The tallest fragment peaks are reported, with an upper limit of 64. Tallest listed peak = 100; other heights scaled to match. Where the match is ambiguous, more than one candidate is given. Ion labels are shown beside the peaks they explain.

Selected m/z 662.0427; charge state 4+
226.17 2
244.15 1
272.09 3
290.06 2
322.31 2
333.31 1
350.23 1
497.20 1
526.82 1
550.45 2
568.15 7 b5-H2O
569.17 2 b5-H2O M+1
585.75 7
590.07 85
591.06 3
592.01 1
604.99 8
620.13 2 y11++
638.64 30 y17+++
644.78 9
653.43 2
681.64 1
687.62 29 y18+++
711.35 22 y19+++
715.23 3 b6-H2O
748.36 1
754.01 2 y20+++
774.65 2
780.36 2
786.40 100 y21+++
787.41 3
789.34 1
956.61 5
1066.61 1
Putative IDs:
1. EC[Carbamidomethyl]PQAFTYAHDSPSLTHEC[Carbamidomethyl]AAPR: 0.90
Modifications: carbamidomethylation on C2 and carbamidomethylation on C19
Protein: Os01g0839900 protein (Os01g0839900, A0A8J8Y991)
Protein positions: 217-239
Organism: Oryza sativa
Measured neutral mass: 2644.142 Da

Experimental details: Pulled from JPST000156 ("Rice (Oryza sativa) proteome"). Species: Oryza sativa. Recorded for this sample: material: undifferentiated cultured cells; extract: tryptic digest. Proteins were subjected to digestion with trypsin. Instrument used: LTQ Orbitrap. Fragments were measured at unit resolution, so match them within 0.5 m/z.